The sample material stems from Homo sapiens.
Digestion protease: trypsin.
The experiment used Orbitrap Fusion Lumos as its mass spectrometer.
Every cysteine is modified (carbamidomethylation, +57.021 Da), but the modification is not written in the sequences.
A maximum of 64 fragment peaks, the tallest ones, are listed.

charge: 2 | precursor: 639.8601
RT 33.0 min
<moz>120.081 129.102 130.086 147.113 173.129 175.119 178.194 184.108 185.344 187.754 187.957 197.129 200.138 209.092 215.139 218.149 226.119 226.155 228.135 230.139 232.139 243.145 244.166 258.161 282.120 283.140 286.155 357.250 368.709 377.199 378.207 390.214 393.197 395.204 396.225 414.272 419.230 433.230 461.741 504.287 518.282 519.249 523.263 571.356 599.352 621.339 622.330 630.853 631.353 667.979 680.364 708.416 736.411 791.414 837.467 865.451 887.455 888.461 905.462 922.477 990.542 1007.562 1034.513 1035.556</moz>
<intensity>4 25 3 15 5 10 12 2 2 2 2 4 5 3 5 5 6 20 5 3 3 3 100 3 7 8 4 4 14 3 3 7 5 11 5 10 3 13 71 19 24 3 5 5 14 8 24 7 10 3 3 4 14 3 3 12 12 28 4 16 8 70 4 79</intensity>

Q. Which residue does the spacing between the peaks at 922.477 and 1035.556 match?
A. The residue matching the gap of 113.079 is leucine or isoleucine (L/I), residue mass 113.084.

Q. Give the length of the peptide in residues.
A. A total of 11 residues.

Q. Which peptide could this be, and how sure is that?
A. RESLLHEGLPK - 99%

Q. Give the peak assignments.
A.
mz,ion
244.166,y2
1035.556,b9
461.741,b8²⁺
1007.562,a9
129.102,y1-H2O
518.282,b9²⁺
226.155,y2-H2O
922.477,b8
147.113,y1
368.709,b6²⁺
599.352,b5
736.411,b6
433.230,b7²⁺
865.451,b7
414.272,y4
631.353,prec-NH3²⁺
630.853,prec-H2O²⁺
571.356,a5
357.250,y3
708.416,a6
130.086,y1-NH3

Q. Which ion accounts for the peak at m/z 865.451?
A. Identity of m/z 865.451: b7 - the first 7 residues (RESLLHE), charge 1+.

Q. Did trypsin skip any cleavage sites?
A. n = 1; after R1.

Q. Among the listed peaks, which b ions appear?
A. b5, b6, b7, b8 and b9.